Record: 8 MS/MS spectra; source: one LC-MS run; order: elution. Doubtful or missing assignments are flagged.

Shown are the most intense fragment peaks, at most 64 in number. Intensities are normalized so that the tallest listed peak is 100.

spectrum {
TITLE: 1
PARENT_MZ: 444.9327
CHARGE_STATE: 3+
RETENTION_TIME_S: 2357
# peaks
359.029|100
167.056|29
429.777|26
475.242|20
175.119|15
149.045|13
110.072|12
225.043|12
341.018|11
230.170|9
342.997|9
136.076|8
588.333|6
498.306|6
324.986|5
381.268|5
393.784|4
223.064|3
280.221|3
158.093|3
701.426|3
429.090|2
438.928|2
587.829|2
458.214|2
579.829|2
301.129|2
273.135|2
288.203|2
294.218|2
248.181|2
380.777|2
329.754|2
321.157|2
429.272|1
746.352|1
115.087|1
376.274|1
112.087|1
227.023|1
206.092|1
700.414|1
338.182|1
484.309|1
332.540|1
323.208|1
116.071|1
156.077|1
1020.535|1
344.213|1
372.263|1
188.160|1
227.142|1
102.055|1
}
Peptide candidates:
1. (+229.16)-K(+229.16)VGN(+0.98)HYR | 0.99
Modified residues: a TMT 6/10/11-plex tag on the N-terminus, a TMT 6/10/11-plex tag on K1 and deamidation on N4
Molecular formula: C54[13C]8H99N15[15N]2O15
Mass error: +3.5 ppm
Backbone bonds with an ion: 5 of 6
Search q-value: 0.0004
Peak assignments:
| m/z | ion |
|---|---|
| 110.072 | immonium H |
| 112.087 | immonium R-NH3 |
| 136.076 | immonium Y |
| 158.093 | y(1)-NH3 |
| 175.119 | y(1) |
| 230.170 | tag ion |
| 294.218 | b(1)++ |
| 321.157 | y(2)-NH3 |
| 338.182 | y(2) |
| 372.263 | b(3)++ |
| 429.777 | b(4)++ |
| 438.928 | precursor-H2O+++ |
| 458.214 | y(3)-NH3 |
| 475.242 | y(3) |
| 498.306 | b(5)++ |
| 746.352 | y(6) |

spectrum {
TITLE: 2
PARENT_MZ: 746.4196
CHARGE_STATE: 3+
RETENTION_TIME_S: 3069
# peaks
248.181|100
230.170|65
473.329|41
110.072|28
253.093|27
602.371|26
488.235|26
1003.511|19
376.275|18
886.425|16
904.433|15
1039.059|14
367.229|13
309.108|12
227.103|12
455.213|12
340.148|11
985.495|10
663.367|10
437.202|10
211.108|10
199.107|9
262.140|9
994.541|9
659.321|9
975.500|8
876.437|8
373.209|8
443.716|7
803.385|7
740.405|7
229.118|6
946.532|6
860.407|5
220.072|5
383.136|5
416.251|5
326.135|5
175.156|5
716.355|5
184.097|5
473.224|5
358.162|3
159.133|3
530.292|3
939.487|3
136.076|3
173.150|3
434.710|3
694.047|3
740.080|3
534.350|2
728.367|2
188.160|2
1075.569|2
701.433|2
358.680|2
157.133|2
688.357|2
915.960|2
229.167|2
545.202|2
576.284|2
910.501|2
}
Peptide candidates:
1. (+229.16)-EGK(+229.16)SSELTEDVEPK(+229.16) isolated at M+2 | 0.80
Peak assignments:
| m/z | ion |
|---|---|
| 230.170 | tag ion |
| 376.275 | y(1) |
| 473.329 | y(2) |
| 530.292 | b(6)-NH3++ |
| 602.371 | y(3) |
| 688.357 | y(10)++ |
| 701.433 | y(4) |
| 740.080 | precursor-NH3+++ |
| 910.501 | y(12)++ |

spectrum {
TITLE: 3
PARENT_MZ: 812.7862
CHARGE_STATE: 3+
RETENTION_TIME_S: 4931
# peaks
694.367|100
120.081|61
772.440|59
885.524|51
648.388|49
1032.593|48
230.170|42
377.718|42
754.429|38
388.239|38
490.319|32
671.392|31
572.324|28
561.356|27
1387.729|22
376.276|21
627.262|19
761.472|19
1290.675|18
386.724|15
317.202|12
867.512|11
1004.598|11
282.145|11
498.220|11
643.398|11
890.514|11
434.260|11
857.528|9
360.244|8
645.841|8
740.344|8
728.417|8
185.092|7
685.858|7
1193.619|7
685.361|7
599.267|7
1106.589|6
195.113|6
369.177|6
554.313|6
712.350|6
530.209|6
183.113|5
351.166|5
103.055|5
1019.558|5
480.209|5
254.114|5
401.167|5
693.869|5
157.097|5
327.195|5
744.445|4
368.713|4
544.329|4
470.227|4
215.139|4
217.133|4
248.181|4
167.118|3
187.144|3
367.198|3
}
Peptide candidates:
1. (+229.16)-SASPHRNAYRTEFQALK(+229.16) isolated at M+2 | 0.60
Peak assignments:
| m/z | ion |
|---|---|
| 120.081 | immonium F |
| 230.170 | tag ion |
| 317.202 | b(1) |
| 360.244 | a(2) |
| 376.276 | y(1) |
| 388.239 | b(2) |
| 544.329 | a(4) |
| 554.313 | b(4)-H2O |
| 572.324 | b(4) |
| 728.417 | y(10)++ |

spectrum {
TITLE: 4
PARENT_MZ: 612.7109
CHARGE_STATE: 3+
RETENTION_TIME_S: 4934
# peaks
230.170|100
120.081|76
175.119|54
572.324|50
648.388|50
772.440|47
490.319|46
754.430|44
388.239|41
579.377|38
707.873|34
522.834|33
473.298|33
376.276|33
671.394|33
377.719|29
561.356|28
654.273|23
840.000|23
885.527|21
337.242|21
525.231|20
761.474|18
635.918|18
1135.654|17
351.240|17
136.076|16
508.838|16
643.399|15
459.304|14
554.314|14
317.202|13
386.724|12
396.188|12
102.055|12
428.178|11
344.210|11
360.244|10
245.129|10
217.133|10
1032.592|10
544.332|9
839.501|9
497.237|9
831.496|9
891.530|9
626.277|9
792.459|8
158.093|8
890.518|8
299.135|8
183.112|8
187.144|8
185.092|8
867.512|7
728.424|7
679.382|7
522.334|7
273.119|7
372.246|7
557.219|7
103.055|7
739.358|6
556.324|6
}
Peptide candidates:
1. (+229.16)-NK(+229.16)PFVIILYDR | 0.99
Modified residues: a TMT 6/10/11-plex tag on the N-terminus and a TMT 6/10/11-plex tag on K2
Molecular formula: C82[13C]8H144N18[15N]2O20
Mass error: +1.8 ppm
Backbone bonds with an ion: 7 of 10
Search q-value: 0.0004
Peak assignments:
| m/z | ion |
|---|---|
| 120.081 | immonium F |
| 136.076 | immonium Y |
| 158.093 | y(1)-NH3 |
| 175.119 | y(1) |
| 230.170 | tag ion |
| 273.119 | y(2)-NH3 |
| 344.210 | b(1) |
| 351.240 | b(2)++ |
| 473.298 | b(4)++ |
| 522.834 | b(5)++ |
| 579.377 | b(6)++ |
| 635.918 | b(7)++ |
| 679.382 | y(5) |
| 792.459 | y(6) |
| 831.496 | b(10)++ |
| 891.530 | y(7) |
| 1135.654 | y(9) |

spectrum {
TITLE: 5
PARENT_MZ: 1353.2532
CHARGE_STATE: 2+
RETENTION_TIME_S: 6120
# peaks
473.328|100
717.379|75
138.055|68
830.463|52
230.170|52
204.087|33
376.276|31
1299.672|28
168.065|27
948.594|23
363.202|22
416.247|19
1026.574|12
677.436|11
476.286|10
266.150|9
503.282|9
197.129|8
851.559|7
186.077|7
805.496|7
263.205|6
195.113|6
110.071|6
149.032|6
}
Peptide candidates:
1. (+229.16)-WSVDLPVC(+57.02)LPVTC(+57.02)PPPAIPK(+229.16) isolated at M+1 | 0.99
Modified residues: a TMT 6/10/11-plex tag on the N-terminus, carbamidomethylation on C8, carbamidomethylation on C13 and a TMT 6/10/11-plex tag on K20
Molecular formula: C120[13C]8H204N26[15N]2O31S2
Backbone bonds with an ion: 10 of 19
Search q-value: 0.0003
Peak assignments:
| m/z | ion |
|---|---|
| 195.113 | PP internal |
| 197.129 | PV internal |
| 230.170 | tag ion |
| 266.150 | PPA internal |
| 363.202 | PPPA internal |
| 376.276 | y(1) |
| 416.247 | b(1) |
| 473.328 | y(2) |
| 476.286 | PPPAI internal |
| 503.282 | b(2) |
| 717.379 | b(4) |
| 830.463 | b(5) |
| 851.559 | y(6) |
| 948.594 | y(7) |
| 1026.574 | b(7) |
| 1299.672 | b(9) |

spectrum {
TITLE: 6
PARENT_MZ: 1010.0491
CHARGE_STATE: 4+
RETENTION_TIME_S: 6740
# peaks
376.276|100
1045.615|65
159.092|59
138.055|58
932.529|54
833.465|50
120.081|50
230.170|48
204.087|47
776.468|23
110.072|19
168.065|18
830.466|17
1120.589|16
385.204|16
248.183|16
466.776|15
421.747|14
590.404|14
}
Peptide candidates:
1. (+229.16)-SQLQFVLPDSLTTWEIQGVGISNSGIC(+57.02)VADTLK(+229.16) isolated at M+2 | 0.55
Peak assignments:
| m/z | ion |
|---|---|
| 120.081 | immonium F |
| 159.092 | immonium W |
| 230.170 | tag ion |
| 376.276 | y(1) |
| 590.404 | y(3) |
| 776.468 | y(5) |
| 833.465 | b(5) |
| 932.529 | b(6) |
| 1045.615 | b(7) |

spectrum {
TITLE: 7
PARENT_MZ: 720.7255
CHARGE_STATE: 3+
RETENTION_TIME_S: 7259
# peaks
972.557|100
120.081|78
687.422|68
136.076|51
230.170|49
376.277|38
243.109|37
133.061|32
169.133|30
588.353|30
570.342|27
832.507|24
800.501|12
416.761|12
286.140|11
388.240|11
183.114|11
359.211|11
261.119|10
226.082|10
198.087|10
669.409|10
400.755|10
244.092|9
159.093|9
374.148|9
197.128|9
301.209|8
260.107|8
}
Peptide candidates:
1. (+229.16)-ASISVLGDILGSAMQNIQN | 0.90
Modified residues: a TMT 6/10/11-plex tag on the N-terminus
Molecular formula: C89[13C]4H159N24[15N]O31S
Mass error: +4.1 ppm
Backbone bonds with an ion: 8 of 18
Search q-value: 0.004
Peak assignments:
| m/z | ion |
|---|---|
| 133.061 | y(1) |
| 230.170 | tag ion |
| 243.109 | y(2)-H2O |
| 244.092 | y(2)-NH3 |
| 260.107 | MQ internal |
| 261.119 | y(2) |
| 286.140 | LGD internal |
| 301.209 | b(1) |
| 374.148 | MQN internal |
| 388.240 | b(2) |
| 570.342 | b(4)-H2O |
| 588.353 | b(4) |
| 669.409 | b(5)-H2O |
| 687.422 | b(5) |
| 800.501 | b(6) |
| 972.557 | b(8) |

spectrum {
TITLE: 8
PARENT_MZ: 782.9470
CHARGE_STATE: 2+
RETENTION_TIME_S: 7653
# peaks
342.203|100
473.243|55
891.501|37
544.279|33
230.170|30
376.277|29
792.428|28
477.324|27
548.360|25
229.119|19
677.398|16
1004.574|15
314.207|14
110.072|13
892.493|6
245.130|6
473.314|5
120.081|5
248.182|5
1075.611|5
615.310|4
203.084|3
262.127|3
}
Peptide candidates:
1. (+229.16)-LM(+15.99)AIVDEATK(+229.16) | 0.90
Modified residues: a TMT 6/10/11-plex tag on the N-terminus, oxidation on M2 and a TMT 6/10/11-plex tag on K10
Molecular formula: C63[13C]8H123N13[15N]2O21S
Mass error: -9.8 ppm
Backbone bonds with an ion: 8 of 9
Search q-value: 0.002
Peak assignments:
| m/z | ion |
|---|---|
| 230.170 | tag ion |
| 376.277 | y(1) |
| 477.324 | y(2) |
| 548.360 | y(3) |
| 677.398 | y(4) |
| 792.428 | y(5) |
| 891.501 | y(6) |
| 1004.574 | y(7) |
| 1075.611 | y(8) |

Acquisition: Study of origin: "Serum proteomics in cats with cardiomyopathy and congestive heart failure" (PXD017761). Source species: Felis catus. The study looks for serum protein biomarkers of feline primary cardiomyopathy with congestive heart failure. Serum from cats with cardiomyopathy and congestive heart failure, cats with asymptomatic cardiomyopathy and healthy cats was compared by TMT-based quantitative proteomics. Each run is a TMT sixplex pool of five samples plus a pooled internal standard. Conditions of this sample: material: serum. Digest: trypsin. Mass spectrometer used: Q Exactive.